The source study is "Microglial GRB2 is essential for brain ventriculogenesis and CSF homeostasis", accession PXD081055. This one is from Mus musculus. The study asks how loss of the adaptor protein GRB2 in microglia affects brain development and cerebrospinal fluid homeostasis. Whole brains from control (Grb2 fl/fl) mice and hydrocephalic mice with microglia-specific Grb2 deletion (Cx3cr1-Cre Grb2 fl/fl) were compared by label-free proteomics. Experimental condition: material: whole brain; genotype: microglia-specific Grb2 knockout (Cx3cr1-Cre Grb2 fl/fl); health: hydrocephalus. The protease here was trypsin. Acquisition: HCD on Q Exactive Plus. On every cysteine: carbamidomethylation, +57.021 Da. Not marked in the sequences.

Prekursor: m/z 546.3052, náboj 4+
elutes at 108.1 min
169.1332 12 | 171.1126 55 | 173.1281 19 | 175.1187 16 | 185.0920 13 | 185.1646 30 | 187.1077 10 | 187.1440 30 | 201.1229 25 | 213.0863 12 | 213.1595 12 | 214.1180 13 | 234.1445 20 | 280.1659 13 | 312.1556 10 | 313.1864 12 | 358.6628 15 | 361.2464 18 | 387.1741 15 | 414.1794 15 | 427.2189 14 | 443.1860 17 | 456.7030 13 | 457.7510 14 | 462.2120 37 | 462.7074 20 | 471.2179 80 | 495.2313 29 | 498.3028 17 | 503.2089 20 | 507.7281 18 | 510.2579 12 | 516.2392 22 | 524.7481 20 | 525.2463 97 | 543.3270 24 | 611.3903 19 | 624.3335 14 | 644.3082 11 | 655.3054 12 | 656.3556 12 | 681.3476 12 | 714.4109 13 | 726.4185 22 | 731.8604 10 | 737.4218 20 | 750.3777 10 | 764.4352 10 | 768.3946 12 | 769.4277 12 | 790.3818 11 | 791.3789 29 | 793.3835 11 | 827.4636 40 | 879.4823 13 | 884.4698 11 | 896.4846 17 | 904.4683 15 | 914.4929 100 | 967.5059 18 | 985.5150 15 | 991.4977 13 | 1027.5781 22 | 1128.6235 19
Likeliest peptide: AVESLKPSIETLSTDLHTIK 0.90
PTMs: none; Precursor mass error: +1.1 ppm; Backbone bonds with an ion: 9 of 19; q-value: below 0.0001; Source protein: Arf-GAP with SH3 domain, ANK repeat and PH domain-containing protein 2 (Asap2, Q7SIG6); Location: 237-256; Species: Mus musculus; Observed mass: 2181.192 Da
Fragment ions: 361.2464 -> y(3); 498.3028 -> y(4); 611.3903 -> y(5); 726.4185 -> y(6); 827.4636 -> y(7); 914.4929 -> y(8); 457.7510 -> y(8)^2; 1027.5781 -> y(9); 1128.6235 -> y(10); 171.1126 -> b(2); 896.4846 -> y(8)-H2O; 313.1864 -> internal KPS; 427.2189 -> internal PSIE